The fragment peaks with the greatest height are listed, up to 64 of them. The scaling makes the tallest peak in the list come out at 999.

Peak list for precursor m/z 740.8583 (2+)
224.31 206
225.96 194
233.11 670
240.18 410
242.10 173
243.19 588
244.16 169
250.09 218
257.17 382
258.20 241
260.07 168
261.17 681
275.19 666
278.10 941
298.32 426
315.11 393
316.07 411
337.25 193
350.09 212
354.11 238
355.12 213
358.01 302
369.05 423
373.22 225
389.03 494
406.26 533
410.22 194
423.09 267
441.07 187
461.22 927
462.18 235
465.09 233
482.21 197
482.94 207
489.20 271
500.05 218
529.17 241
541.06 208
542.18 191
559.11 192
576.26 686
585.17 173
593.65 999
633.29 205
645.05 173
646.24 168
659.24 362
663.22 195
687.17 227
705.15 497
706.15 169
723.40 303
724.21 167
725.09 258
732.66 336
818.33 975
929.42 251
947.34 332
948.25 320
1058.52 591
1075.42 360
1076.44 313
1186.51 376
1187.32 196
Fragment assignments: 275.19 = y2, 461.22 = y3, 576.26 = y4, 705.15 = y5, 818.33 = y6, 947.34 = y7, 1075.42 = y8, 659.24 = y10^2, 278.10 = b2, 406.26 = b3, 663.22 = b5, 257.17 = y2-18, 929.42 = y7-18, 260.07 = b2-18, 250.09 = a2, 462.18 = y3+i, 706.15 = y5+i, 1076.44 = y8+i
Peptide: YNQQELEDWKK
Confidence: 0.99
Lower-ranked matches: none in contention
Modifications: none
Theoretical neutral mass: 1479.6994 Da
Error: +1.8 ppm
Explained intensity: 37%
Bond coverage: 9 of 10
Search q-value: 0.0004
From protein: UPF0759 protein YunF (yunF, O32135)
Protein's organism: Bacillus subtilis

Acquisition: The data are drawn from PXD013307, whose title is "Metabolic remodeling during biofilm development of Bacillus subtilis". Derived from Bacillus subtilis subsp. subtilis NCIB 3610 = ATCC 6051 = DSM 10. Conditions of this sample: strain: NCIB 3610; material: pellicle biofilm cells; time: 32 h. Digestion protease: trypsin. Precursors were fragmented using HCD. MS2 resolution: low (0.5 m/z tolerance).